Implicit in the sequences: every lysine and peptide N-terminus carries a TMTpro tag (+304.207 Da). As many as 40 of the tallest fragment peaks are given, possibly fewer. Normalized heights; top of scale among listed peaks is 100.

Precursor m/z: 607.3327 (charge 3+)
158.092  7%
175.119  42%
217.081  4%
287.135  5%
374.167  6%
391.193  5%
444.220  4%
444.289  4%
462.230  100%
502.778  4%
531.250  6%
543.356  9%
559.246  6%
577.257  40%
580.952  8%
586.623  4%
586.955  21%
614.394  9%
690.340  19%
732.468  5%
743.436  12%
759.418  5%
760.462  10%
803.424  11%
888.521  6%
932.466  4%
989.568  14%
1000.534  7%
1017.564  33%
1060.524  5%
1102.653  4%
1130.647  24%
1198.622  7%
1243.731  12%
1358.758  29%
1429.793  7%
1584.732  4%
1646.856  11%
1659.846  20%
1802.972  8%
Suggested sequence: RVAEQELLDASER
Match confidence: 0.99
Precursor mass error: +0.1 ppm; Bond coverage: 8 of 12; From protein: Myosin-4 (Myh4, Q5SX39); Residues: 1704-1716; Precursor neutral mass: 1818.976 Da; Residues whose order the peaks leave open: R1-E4, S11-E12
Ion assignments: y(1)-NH3 (158.09), y(1) (175.12), int SE (217.08), y(2)-NH3 (287.14), y(3)-NH3 (374.17), y(3) (391.19), y(4)-H2O (444.22), y(4) (462.23), b(2)-NH3 (543.36), y(5)-H2O (559.25), y(5) (577.26), b(3)-NH3 (614.39), y(6) (690.34), a(4) (732.47), b(4)-NH3 (743.44), b(4) (760.46), y(7) (803.42), b(5) (888.52), y(8) (932.47), a(6) (989.57), b(6)-NH3 (1000.53), b(6) (1017.56), y(9) (1060.52), a(7) (1102.65), b(7) (1130.65), b(8) (1243.73), b(9) (1358.76), b(10) (1429.79)

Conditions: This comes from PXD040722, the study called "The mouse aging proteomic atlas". The biological source of the sample is Mus musculus. Recorded for this sample: strain: C57BL/6J; genotype: wild type; mixed in run: ages 6, 15, 24 and 30 months. The digestion used trypsin. Which instrument? Orbitrap Fusion Lumos.